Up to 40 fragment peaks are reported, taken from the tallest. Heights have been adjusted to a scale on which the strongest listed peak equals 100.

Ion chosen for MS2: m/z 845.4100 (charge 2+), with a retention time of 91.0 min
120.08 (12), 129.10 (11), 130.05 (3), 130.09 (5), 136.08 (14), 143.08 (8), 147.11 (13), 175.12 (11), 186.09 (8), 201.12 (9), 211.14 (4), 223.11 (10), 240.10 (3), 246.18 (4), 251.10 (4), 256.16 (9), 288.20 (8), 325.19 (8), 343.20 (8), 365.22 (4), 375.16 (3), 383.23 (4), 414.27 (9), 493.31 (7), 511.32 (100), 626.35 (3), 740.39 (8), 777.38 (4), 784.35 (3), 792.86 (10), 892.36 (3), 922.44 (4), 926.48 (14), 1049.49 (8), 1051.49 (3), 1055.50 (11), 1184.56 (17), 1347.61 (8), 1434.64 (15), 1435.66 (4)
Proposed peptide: AAISYEEWNDPPAVK
Estimated confidence: 99%
Monoisotopic mass: 1688.8046 Da | Mass error: +0.5 ppm | Share of listed intensity explained: 74% | From protein: Exostosin-2 (EXT2, Q93063) | Position in protein: 422-436 | Taxon: Homo sapiens | Neutral mass: 1688.805 Da | Residues the ladder does not order: P12-A13
Interpreted peaks:
120.08 12 unknown
129.10 11 y1-H2O
130.05 3 unknown
130.09 5 y1-NH3
136.08 14 imm. Y
143.08 8 b2
147.11 13 y1
175.12 11 unknown
186.09 8 unknown
201.12 9 IS internal
211.14 4 unknown
223.11 10 SY-CO internal
240.10 3 unknown
246.18 4 y2
251.10 4 SY internal
256.16 9 b3
288.20 8 unknown
325.19 8 b4-H2O
343.20 8 b4
365.22 4 PPAV internal
375.16 3 unknown
383.23 4 unknown
414.27 9 y4
493.31 7 unknown
511.32 100 y5
626.35 3 y6
740.39 8 y7
777.38 4 unknown
784.35 3 unknown
792.86 10 unknown
892.36 3 unknown
922.44 4 unknown
926.48 14 y8
1049.49 8 unknown
1051.49 3 unknown
1055.50 11 y9
1184.56 17 y10
1347.61 8 y11
1434.64 15 y12
1435.66 4 unknown

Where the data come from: The analysed material came from Homo sapiens. Conditions of this sample: material: cultured cells; medium: RPMI 1640 with 10% fetal calf serum. Fragmentation was done with HCD.